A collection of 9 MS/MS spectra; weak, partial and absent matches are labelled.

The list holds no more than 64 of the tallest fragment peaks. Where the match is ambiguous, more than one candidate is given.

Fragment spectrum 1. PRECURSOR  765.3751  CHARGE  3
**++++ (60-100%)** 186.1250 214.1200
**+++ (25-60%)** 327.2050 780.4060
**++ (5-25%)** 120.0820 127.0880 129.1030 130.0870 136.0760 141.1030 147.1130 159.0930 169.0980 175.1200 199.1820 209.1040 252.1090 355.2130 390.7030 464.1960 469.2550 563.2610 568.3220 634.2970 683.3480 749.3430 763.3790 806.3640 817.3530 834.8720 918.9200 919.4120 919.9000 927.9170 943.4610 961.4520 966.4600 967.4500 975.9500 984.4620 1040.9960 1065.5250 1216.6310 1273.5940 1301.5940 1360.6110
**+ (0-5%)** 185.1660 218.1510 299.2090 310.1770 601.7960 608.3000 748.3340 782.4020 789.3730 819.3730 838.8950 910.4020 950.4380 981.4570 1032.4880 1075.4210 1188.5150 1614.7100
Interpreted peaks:
m/z 147.1130: y1
m/z 218.1510: y2
m/z 355.2130: y3
m/z 469.2550: y4
m/z 568.3220: y5
m/z 683.3480: y6
m/z 780.4060: y7
m/z 390.7030: y7^2+
m/z 943.4610: y8
m/z 1273.5940: y11
m/z 1360.6110: y12
m/z 749.3430: y13^2+
m/z 806.3640: y14^2+
m/z 834.8720: y15^2+
m/z 927.9170: y16^2+
m/z 984.4620: y17^2+
m/z 1040.9960: y18^2+
m/z 214.1200: b2
m/z 327.2050: b3
m/z 129.1030: y1-H2O
m/z 130.0870: y1-NH3
m/z 763.3790: y7-NH3
m/z 918.9200: y16-H2O^2+
m/z 919.4120: y16-NH3^2+
m/z 975.9500: y17-NH3^2+
m/z 1032.4880: y18-NH3^2+
m/z 310.1770: b3-NH3
m/z 961.4520: b17-H2O^2+
m/z 186.1250: a2
m/z 299.2090: a3
m/z 209.1040: int HA
m/z 252.1090: int NH
m/z 563.2610: int PDVNH
m/z 634.2970: int PDVNHA
m/z 136.0760: Imm-Y
m/z 159.0930: Imm-W
Peptide candidates:
1. NVIIWGNHSS(fo)SQYPDVNHAK (40%)
2. NVIIWGNHSSS(fo)QYPDVNHAK (40%)
3. NVIIWGNHS(fo)SSQYPDVNHAK (5%)
The doubt is over which residue is modified.

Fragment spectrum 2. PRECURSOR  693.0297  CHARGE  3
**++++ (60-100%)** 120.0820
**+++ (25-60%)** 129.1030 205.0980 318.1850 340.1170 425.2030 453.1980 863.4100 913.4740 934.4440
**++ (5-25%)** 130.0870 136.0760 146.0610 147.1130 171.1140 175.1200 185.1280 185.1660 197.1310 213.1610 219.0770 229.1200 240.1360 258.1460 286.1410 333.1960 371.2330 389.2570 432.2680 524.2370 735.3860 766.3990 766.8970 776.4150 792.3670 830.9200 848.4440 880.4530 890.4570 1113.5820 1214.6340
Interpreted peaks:
m/z 147.1130: y1
m/z 776.4150: y7
m/z 913.4740: y8
m/z 1113.5820: y10
m/z 1214.6340: y11
m/z 766.3990: y14^2+
m/z 830.9200: y15^2+
m/z 880.4530: y16^2+
m/z 205.0980: b2
m/z 318.1850: b3
m/z 129.1030: y1-H2O
m/z 130.0870: y1-NH3
m/z 258.1460: y2-NH3
m/z 171.1140: int GI
m/z 185.1660: int IV-CO
m/z 213.1610: int IV
m/z 229.1200: int VE
m/z 286.1410: int VEG
m/z 120.0820: Imm-F
Peptide candidates:
1. FGIVEGLM(ox)TTVHS(fo)ITATQK (55%)
2. FGIVEGLM(ox)TTVHSIT(fo)ATQK (15%)
3. FGIVEGLM(ox)TTVHSITAT(fo)QK (15%)
The doubt is over which residue is modified.

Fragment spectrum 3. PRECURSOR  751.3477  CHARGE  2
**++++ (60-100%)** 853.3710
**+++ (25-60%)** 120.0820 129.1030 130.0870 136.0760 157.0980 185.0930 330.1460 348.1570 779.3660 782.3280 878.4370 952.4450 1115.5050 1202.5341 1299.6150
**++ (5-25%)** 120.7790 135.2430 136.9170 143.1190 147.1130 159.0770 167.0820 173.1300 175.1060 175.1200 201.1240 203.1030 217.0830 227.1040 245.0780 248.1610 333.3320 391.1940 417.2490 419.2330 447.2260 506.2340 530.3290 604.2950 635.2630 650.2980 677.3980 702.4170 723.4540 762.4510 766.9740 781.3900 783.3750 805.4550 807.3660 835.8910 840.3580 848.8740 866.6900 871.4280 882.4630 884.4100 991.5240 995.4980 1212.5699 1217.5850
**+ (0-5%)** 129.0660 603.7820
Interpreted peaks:
m/z 175.1200: y1
m/z 391.1940: y3
m/z 635.2630: y5
m/z 782.3280: y6
m/z 853.3710: y7
m/z 952.4450: y8
m/z 1115.5050: y9
m/z 1202.5341: y10
m/z 650.2980: y11^2+
m/z 203.1030: b2
m/z 185.0930: b2-H2O
m/z 175.1060: a2
m/z 217.0830: int SE
m/z 245.0780: int T(fo)D
m/z 330.1460: int PSY-H2O
m/z 348.1570: int PSY
m/z 447.2260: int PSYV
m/z 120.0820: Imm-F
m/z 136.0760: Imm-Y
Peptide candidates:
1. TTPSYVAFT(fo)DSER (80%)
2. TTPSYVAFTDS(fo)ER (5%)
The doubt is over which residue is modified.

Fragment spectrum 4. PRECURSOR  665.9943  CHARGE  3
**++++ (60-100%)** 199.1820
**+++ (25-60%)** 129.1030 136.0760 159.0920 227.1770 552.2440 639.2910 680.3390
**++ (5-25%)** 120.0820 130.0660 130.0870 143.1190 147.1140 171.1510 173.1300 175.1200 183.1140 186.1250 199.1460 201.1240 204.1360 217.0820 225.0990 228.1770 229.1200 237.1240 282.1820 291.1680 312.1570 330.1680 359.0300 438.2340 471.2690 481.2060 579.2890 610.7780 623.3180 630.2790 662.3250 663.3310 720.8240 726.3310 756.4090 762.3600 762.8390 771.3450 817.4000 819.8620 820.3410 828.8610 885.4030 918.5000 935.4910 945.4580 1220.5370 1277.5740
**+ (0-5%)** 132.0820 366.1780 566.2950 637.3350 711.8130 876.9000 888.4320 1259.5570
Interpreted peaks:
m/z 147.1140: y1
m/z 204.1360: y2
m/z 291.1680: y3
m/z 438.2340: y4
m/z 566.2950: y6
m/z 623.3180: y7
m/z 680.3390: y8
m/z 817.4000: y9
m/z 888.4320: y10
m/z 945.4580: y11
m/z 610.7780: y13^2+
m/z 1277.5740: y14
m/z 639.2910: y14^2+
m/z 720.8240: y15^2+
m/z 771.3450: y16^2+
m/z 828.8610: y17^2+
m/z 885.4030: y18^2+
m/z 227.1770: b2
m/z 129.1030: y1-H2O
m/z 130.0870: y1-NH3
m/z 186.1250: y2-H2O
m/z 662.3250: y8-H2O
m/z 1259.5570: y14-H2O
m/z 630.2790: y14-H2O^2+
m/z 711.8130: y15-H2O^2+
m/z 762.8390: y16-NH3^2+
m/z 819.8620: y17-H2O^2+
m/z 820.3410: y17-NH3^2+
m/z 199.1820: a2
m/z 201.1240: int ID-CO
m/z 217.0820: int DT
m/z 229.1200: int ID
m/z 312.1570: int IDT-H2O
m/z 330.1680: int IDT
m/z 120.0820: Imm-F
m/z 136.0760: Imm-Y
m/z 159.0920: Imm-W
Peptide candidates:
1. IIIDTYGGW(diox)GAHGGGAFSGK (90%)
Monoisotopic mass: 1994.9486 Da

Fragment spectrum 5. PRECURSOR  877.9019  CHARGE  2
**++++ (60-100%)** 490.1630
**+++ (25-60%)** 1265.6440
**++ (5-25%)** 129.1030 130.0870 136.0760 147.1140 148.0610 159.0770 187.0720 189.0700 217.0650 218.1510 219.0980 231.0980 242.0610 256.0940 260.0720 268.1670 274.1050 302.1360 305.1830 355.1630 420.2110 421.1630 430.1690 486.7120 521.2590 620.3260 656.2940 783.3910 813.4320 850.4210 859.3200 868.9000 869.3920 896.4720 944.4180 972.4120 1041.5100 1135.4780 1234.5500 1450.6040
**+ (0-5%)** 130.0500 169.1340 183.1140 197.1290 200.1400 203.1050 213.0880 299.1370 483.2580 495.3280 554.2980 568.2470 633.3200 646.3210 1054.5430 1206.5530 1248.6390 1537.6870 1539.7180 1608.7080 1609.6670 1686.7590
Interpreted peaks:
m/z 147.1140: y1
m/z 218.1510: y2
m/z 305.1830: y3
m/z 420.2110: y4
m/z 521.2590: y5
m/z 620.3260: y6
m/z 783.3910: y7
m/z 896.4720: y8
m/z 1054.5430: y10
m/z 1265.6440: y12
m/z 633.3200: y12^2+
m/z 217.0650: b2
m/z 490.1630: b5
m/z 859.3200: b9
m/z 972.4120: b10
m/z 1135.4780: b11
m/z 1234.5500: b12
m/z 1608.7080: b16
m/z 129.1030: y1-H2O
m/z 130.0870: y1-NH3
m/z 200.1400: y2-H2O
m/z 189.0700: a2
m/z 944.4180: a10
m/z 1206.5530: a12
m/z 868.9000: precursor-H2O^2+
m/z 869.3920: precursor-NH3^2+
m/z 159.0770: int AS
m/z 213.0880: int DP
m/z 256.0940: int ASD-H2O
m/z 274.1050: int ASD
m/z 299.1370: int PNS
m/z 483.2580: int PNSAI
m/z 646.3210: int PNSAIY
m/z 136.0760: Imm-Y
Peptide candidates:
1. M(ox)S(-h2o)ASDPNSAIYVTDSAK (40%)
2. M(ox)SASD(-h2o)PNSAIYVTDSAK (25%)
3. M(ox)SAS(-h2o)DPNSAIYVTDSAK (20%)
The doubt is over which residue is modified.

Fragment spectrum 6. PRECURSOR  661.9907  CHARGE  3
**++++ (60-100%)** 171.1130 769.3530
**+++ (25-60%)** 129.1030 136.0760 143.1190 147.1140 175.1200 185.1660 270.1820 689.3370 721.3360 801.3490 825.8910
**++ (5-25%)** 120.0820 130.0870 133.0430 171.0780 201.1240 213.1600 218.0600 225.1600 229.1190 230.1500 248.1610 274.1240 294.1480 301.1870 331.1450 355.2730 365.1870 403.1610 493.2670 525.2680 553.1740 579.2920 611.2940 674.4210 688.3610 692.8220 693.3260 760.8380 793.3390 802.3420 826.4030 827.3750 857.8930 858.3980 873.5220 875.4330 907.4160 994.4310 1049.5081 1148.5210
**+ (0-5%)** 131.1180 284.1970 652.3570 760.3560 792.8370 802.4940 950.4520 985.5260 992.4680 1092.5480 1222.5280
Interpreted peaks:
m/z 147.1140: y1
m/z 950.4520: y9
m/z 1049.5081: y10
m/z 525.2680: y10^2+
m/z 611.2940: y12^2+
m/z 692.8220: y13^2+
m/z 721.3360: y14^2+
m/z 801.3490: y15^2+
m/z 857.8930: y16^2+
m/z 907.4160: y17^2+
m/z 171.1130: b2
m/z 270.1820: b3
m/z 129.1030: y1-H2O
m/z 130.0870: y1-NH3
m/z 792.8370: y15-NH3^2+
m/z 143.1190: a2
m/z 185.1660: int VI-CO
m/z 213.1600: int VI
m/z 218.0600: int C(cam)G
m/z 274.1240: int IC(cam)
m/z 284.1970: int AVI
m/z 331.1450: int IC(cam)G
m/z 133.0430: Imm-C(cam)
m/z 136.0760: Imm-Y
m/z 693.3260: y13^2+ isotope
m/z 793.3390: y15-NH3^2+ isotope
m/z 858.3980: y16^2+ isotope
Peptide candidates:
1. VAVIC(cam)GYGDVGK(cam)GC(cam)AAAMK (60%)
2. VAVIC(cam)GYGDVGKGC(cam)AAAM(cam)K (10%)
The doubt is over which residue is modified.

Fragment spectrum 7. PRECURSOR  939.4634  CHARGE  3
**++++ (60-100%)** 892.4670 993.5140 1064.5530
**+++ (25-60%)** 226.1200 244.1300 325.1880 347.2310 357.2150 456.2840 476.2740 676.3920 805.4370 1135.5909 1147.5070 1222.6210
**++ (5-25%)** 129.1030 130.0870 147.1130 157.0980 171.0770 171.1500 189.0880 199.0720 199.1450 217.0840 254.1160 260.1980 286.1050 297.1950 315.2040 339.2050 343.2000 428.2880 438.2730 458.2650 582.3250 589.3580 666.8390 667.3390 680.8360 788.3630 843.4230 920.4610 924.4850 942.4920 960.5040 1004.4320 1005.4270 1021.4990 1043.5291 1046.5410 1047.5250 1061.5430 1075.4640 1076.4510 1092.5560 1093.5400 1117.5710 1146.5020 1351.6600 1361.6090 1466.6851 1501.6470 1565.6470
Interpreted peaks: nothing assigned
Peptide candidates: no peptide assigned

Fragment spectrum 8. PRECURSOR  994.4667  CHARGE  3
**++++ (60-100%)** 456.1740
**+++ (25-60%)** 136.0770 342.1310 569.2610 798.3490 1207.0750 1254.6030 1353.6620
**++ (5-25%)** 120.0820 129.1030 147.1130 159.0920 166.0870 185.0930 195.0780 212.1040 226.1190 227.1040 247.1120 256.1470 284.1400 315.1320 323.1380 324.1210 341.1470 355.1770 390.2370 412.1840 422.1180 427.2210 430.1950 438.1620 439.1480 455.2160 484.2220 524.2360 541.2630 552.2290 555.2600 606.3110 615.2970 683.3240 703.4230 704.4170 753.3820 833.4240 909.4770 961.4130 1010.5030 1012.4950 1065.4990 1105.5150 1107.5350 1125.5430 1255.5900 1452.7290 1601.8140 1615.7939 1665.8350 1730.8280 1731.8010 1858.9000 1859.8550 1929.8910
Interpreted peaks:
m/z 147.1130: y1
m/z 390.2370: y3
m/z 606.3110: y5
m/z 753.3820: y6
m/z 909.4770: y8
m/z 1010.5030: y9
m/z 1125.5430: y10
m/z 1254.6030: y11
m/z 1353.6620: y12
m/z 1452.7290: y13
m/z 1615.7939: y14
m/z 1730.8280: y15
m/z 1858.9000: y17
m/z 1929.8910: y18
m/z 1065.4990: y20^2+
m/z 1207.0750: y22^2+
m/z 212.1040: b2
m/z 341.1470: b3
m/z 456.1740: b4
m/z 569.2610: b5
m/z 129.1030: y1-H2O
m/z 1107.5350: y10-H2O
m/z 195.0780: b2-NH3
m/z 323.1380: b3-H2O
m/z 324.1210: b3-NH3
m/z 438.1620: b4-H2O
m/z 439.1480: b4-NH3
m/z 552.2290: b5-NH3
m/z 1105.5150: b10-H2O
m/z 541.2630: a5
m/z 227.1040: int PE
m/z 256.1470: int PW-CO
m/z 284.1400: int PW
m/z 315.1320: int AGAD
m/z 342.1310: int PED
m/z 355.1770: int PWA
m/z 455.2160: int PEDI
m/z 484.2220: int PWAE
m/z 555.2600: int PWAEA
m/z 120.0820: Imm-F
m/z 136.0770: Imm-Y
m/z 159.0920: Imm-W
Peptide candidates:
1. NPEDIPWAEAGADYVVES(fo)TGVFTDKDK (70%)
2. NPEDIPWAEAGADYVVEST(fo)GVFTDKDK (20%)
The doubt is over which residue is modified.

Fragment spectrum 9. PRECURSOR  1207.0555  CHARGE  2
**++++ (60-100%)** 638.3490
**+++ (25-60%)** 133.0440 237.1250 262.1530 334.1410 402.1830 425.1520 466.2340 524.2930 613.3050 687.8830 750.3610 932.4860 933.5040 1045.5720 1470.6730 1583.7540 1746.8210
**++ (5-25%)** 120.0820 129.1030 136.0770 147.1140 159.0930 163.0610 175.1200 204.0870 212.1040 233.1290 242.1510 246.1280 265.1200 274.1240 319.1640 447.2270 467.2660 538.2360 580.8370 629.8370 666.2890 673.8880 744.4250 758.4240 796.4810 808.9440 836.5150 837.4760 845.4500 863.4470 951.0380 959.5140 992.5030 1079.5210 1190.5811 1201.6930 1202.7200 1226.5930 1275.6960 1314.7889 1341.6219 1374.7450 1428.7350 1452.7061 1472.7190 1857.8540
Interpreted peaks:
m/z 147.1140: y1
m/z 319.1640: y3
m/z 466.2340: y4
m/z 613.3050: y5
m/z 750.3610: y6
m/z 863.4470: y7
m/z 992.5030: y8
m/z 1079.5210: y9
m/z 1226.5930: y10
m/z 1341.6219: y11
m/z 1470.6730: y12
m/z 1583.7540: y13
m/z 1746.8210: y14
m/z 265.1200: b2
m/z 425.1520: b3
m/z 538.2360: b4
m/z 666.2890: b5
m/z 129.1030: y1-H2O
m/z 845.4500: y7-H2O
m/z 1857.8540: y15-NH3
m/z 237.1250: a2
m/z 402.1830: int C(cam)LQ
m/z 120.0820: Imm-F
m/z 133.0440: Imm-C(cam)
m/z 136.0770: Imm-Y
Peptide candidates:
1. TYC(cam)LQYLEDFSEIHFFGDK selected as M+1 (99%)
Monoisotopic mass: 2411.0780 Da

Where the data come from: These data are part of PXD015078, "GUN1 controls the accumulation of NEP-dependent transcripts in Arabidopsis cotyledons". The specimen is from Arabidopsis thaliana. Soluble proteins from ground 6 DAS seedlings in HEPES buffer, short SDS-PAGE, in-gel trypsin digestion; nanoLC on a 40 cm C18 column, 60 min gradient, Q Exactive HF DDA (top 30). Proteins were subjected to digestion with trypsin.